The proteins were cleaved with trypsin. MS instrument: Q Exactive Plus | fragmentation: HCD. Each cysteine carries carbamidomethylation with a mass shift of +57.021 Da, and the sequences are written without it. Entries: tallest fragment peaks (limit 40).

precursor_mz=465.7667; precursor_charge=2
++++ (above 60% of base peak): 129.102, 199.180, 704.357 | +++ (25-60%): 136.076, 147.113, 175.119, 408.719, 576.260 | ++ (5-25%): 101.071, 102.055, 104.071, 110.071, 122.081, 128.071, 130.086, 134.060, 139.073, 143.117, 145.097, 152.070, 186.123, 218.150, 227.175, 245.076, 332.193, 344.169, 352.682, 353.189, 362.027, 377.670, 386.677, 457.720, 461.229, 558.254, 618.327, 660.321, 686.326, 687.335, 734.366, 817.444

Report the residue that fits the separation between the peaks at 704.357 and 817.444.
It works out to 113.087, which fits leucine or isoleucine (L/I) (residue mass 113.084).

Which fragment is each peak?
y1 +K at 147.113, y3 +GQ at 332.193, y5 +DE at 576.260, y6 +K at 704.357, y6^2+ at 352.682, y7 +I at 817.444, b2 +LI at 227.175, y1-H2O at 129.102, y1-NH3 at 130.086, y5-H2O at 558.254, y6-NH3 at 687.335, y6-NH3^2+ at 344.169, a2 at 199.180, internal-DE at 245.076, imm Q at 101.071, imm E at 102.055

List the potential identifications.
LIKDEGQK (confidence 0.98)

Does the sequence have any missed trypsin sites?
Yes, 1; the enzyme did not cut after K3.

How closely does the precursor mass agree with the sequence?
+0.7 ppm, based on a calculated m/z of 465.7664.

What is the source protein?
Elongator complex protein 1 (AXG93_909s1120, A0A176VFX7), residues 1046 to 1053.

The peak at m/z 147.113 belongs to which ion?
Ion y1 is the peak at m/z 147.113: the last residue (K), charge 1+.